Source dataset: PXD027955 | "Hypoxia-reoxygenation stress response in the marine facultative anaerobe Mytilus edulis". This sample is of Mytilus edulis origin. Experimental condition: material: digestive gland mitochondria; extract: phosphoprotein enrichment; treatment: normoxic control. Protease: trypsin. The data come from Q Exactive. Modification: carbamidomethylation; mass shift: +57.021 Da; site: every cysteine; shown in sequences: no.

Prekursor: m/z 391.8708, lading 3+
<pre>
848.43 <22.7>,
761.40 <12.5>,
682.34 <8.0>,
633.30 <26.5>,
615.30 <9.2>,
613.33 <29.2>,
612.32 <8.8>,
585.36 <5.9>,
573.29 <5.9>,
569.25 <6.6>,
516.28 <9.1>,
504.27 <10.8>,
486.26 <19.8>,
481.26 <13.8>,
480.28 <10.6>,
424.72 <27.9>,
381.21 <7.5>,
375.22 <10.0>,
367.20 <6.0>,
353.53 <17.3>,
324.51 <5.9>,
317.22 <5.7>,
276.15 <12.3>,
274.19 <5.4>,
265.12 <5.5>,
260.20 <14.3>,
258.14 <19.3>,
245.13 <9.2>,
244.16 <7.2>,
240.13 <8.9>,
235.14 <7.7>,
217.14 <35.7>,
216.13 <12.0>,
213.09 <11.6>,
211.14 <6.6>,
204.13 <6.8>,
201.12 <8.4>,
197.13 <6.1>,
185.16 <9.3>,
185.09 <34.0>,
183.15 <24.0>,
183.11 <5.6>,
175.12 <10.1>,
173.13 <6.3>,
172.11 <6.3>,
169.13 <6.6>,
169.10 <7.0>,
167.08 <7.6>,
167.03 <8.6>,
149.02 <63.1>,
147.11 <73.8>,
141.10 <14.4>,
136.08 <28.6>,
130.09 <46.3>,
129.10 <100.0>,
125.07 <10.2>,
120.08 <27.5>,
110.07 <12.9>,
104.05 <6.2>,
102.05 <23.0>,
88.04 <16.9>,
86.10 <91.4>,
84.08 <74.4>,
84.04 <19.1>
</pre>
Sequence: DPISKEEVEK
Assignment confidence: 0.99
Chemical formula: C50H84N12O20 | Error: -1.6 ppm | Explained intensity: 59% | Cleavages seen: 9 of 9 | Protein: TraB domain-containing protein (MEDL_27325, A0A8S3RWN0) | Residues: 224-233 | Neutral mass: 1172.591 Da | Order not fixed by the main ion series: none
Annotation: imm. E-H2O at 84.04 | imm. K-NH3 at 84.08 | imm. L/I at 86.10 | a1+ at 88.04 | imm. E at 102.05 | y1-H2O+ at 129.10 | y1-NH3+ at 130.09 | y1+ at 147.11 | a2+ at 185.09 | b2+ at 213.09 | y2-H2O+ at 258.14 | y2+ at 276.15 | y9+++ at 353.53 | y3+ at 375.22 | y6++ at 381.21 | y7++ at 424.72 | y8++ at 481.26 | y4-H2O+ at 486.26 | y4+ at 504.27 | y5-H2O+ at 615.30 | y5+ at 633.30 | y6+ at 761.40 | y7+ at 848.43